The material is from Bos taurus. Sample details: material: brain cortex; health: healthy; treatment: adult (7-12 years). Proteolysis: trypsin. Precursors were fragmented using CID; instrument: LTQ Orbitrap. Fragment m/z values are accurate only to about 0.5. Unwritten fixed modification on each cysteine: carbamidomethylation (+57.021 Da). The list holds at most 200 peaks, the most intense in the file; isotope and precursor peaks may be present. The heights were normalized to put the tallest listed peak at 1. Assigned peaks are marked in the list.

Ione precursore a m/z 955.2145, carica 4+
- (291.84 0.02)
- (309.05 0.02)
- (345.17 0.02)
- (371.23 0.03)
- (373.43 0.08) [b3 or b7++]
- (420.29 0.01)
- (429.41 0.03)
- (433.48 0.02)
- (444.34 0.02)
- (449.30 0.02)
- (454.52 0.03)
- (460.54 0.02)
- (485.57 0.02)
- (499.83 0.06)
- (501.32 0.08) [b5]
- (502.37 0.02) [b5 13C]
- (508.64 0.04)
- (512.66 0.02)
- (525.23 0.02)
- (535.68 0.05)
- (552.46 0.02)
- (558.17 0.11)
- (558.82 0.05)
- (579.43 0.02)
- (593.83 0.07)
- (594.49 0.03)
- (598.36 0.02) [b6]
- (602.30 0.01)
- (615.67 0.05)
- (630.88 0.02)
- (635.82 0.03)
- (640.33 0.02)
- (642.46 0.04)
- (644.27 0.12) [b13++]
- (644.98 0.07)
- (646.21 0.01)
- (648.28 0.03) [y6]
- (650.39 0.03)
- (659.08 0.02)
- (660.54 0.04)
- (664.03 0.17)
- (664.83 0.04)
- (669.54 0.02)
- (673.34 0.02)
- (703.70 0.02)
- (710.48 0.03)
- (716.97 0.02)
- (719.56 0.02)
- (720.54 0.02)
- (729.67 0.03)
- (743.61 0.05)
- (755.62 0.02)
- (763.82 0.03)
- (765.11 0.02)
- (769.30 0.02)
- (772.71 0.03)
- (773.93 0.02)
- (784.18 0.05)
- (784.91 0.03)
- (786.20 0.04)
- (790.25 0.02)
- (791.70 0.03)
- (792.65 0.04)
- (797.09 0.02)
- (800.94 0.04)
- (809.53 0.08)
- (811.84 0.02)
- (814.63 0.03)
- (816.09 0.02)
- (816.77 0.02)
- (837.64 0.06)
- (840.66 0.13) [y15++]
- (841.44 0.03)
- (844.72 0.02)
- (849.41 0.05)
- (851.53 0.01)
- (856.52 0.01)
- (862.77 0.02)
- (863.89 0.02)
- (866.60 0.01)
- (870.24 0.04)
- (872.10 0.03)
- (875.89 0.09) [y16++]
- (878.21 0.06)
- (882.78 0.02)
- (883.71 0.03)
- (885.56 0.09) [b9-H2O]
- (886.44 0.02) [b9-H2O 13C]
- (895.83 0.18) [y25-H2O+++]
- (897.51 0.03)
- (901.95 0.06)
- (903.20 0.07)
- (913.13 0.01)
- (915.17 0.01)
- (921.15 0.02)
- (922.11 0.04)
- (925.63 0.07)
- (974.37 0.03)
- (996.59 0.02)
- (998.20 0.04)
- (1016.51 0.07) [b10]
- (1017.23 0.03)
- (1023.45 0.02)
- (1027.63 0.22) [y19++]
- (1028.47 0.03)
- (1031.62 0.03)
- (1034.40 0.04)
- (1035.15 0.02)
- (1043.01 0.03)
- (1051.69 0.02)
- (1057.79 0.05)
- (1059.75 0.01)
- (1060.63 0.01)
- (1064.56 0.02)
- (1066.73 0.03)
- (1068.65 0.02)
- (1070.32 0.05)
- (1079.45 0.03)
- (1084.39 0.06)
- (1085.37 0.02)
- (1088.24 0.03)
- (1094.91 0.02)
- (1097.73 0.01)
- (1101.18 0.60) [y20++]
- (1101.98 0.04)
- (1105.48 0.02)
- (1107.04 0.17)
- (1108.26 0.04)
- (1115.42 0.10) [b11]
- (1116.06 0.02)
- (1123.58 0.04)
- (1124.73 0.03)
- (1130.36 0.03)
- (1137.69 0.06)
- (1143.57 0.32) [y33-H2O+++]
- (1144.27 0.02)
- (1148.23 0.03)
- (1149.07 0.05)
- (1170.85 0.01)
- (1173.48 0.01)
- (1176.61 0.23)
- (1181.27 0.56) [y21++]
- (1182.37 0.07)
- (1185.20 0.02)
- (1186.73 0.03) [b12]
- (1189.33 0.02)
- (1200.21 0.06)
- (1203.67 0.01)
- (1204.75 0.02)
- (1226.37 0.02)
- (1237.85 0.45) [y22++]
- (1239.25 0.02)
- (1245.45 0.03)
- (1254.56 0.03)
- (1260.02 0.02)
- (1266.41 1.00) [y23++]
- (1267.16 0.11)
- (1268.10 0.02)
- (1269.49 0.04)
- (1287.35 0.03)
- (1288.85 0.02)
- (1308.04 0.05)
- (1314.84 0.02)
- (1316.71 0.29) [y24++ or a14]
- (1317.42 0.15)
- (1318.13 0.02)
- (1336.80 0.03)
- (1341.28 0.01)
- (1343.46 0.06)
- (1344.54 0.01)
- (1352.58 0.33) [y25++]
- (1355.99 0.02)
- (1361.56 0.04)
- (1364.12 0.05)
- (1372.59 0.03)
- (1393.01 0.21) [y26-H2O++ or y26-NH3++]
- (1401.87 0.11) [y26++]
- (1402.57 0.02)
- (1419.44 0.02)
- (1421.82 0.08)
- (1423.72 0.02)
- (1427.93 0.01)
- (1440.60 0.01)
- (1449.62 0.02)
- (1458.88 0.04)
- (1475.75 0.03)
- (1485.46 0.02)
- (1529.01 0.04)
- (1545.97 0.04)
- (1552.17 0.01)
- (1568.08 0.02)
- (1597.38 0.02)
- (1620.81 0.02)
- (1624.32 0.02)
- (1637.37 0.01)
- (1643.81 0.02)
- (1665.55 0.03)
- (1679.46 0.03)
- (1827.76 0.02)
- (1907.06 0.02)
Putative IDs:
* CLVGAPFASLVATGLCFFGVALFCGCGHEALTGTEK | 98%
Molecular formula: C170H261N43O49S4
Explained intensity: 47%
Cleavages seen: 13 of 35
From protein: Myelin proteolipid protein (PLP1, P04116)
Protein's organism: Bos taurus